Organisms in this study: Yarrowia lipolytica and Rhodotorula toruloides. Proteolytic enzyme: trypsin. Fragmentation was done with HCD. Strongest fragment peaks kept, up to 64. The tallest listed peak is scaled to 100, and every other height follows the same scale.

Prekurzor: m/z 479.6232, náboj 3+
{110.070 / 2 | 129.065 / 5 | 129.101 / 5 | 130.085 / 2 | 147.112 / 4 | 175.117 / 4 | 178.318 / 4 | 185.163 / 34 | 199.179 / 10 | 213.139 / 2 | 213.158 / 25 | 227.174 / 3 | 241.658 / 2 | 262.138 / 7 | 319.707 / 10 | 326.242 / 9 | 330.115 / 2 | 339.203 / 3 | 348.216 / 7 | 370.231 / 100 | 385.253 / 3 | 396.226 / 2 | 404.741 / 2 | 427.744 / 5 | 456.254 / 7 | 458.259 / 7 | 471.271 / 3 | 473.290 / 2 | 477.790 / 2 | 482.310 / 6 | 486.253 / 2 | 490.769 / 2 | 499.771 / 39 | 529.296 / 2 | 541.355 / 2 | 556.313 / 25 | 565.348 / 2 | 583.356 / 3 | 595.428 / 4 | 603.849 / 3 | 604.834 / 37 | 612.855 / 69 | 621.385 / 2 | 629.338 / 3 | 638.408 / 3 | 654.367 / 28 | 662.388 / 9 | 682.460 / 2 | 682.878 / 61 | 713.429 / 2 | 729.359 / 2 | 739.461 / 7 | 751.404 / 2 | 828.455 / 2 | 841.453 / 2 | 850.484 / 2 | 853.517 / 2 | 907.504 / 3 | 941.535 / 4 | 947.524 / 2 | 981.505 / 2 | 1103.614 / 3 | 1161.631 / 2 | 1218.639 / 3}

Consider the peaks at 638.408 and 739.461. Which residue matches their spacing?
Observed 101.053, residue mass 101.048, matched to threonine (T).

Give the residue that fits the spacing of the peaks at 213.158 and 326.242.
Peak-to-peak difference 113.084; matches leucine or isoleucine (L/I), residue mass 113.084.

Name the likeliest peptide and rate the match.
1. LVLISGN(deam)TPPLRR | 99%

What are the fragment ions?
175.117 = y1; 541.355 = y4; 638.408 = y5; 319.707 = y5^2+; 739.461 = y6; 370.231 = y6^2+; 427.744 = y7^2+; 456.254 = y8^2+; 499.771 = y9^2+; 556.313 = y10^2+; 612.855 = y11^2+; 662.388 = y12^2+; 213.158 = b2; 326.242 = b3; 621.385 = y5-17; 981.505 = y9-17; 490.769 = y9-18^2+; 603.849 = y11-18^2+; 185.163 = a2; 199.179 = internal LI-28; 227.174 = internal LI

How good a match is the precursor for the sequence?
Compared with the calculated m/z (479.6243), the error amounts to -2.3 ppm.

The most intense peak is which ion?
The identity of the m/z 370.231 peak is y6^2+: the last 6 residues (TPPLRR), charge 2+.

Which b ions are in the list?
b2 and b3.

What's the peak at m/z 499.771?
At m/z 499.771 the ion is y9^2+, which denotes the last 9 residues (SGNTPPLRR), charge 2+.